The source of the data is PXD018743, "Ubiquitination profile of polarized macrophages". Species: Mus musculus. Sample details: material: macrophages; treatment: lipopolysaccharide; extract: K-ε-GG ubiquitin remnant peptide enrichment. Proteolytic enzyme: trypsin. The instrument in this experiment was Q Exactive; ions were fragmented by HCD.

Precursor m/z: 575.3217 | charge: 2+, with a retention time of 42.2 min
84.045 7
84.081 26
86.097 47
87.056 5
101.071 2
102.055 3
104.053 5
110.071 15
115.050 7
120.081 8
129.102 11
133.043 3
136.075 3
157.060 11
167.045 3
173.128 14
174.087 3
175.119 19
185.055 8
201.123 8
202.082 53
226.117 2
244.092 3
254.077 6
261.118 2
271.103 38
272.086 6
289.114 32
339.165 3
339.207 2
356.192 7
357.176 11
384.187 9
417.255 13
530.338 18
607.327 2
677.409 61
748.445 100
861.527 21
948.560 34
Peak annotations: y1 +R 175.119, y2 +K(+114.04) 417.255, y3 +I 530.338, y4 +F 677.409, y4^2+ 339.207, y5 +A 748.445, y6 +L 861.527, y7 +S 948.560, b2 +SN 202.082, b3 +S 289.114, b2-NH3 185.055, b3-H2O 271.103, b3-NH3 272.086, b4-H2O 384.187, a2 174.087, a3 261.118, int(SL-CO) 173.128, int(SL) 201.123, L/I immonium 86.097, N immonium 87.056, F immonium 120.081
Peptide: SNSLAFIK(+114.04)R
Certainty: 0.99
Close rivals: none
Chemical formula: C50H84N16O15 | Theoretical neutral mass: 1148.6302 Da | Backbone bonds with an ion: 7 of 8 | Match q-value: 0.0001 | Source protein: Cytoplasmic dynein 1 heavy chain 1 (Dync1h1, Q9JHU4) | Protein positions: 111-119 | Species: Mus musculus | Precursor neutral mass: 1148.629 Da | Residues the ladder does not order: S1-N2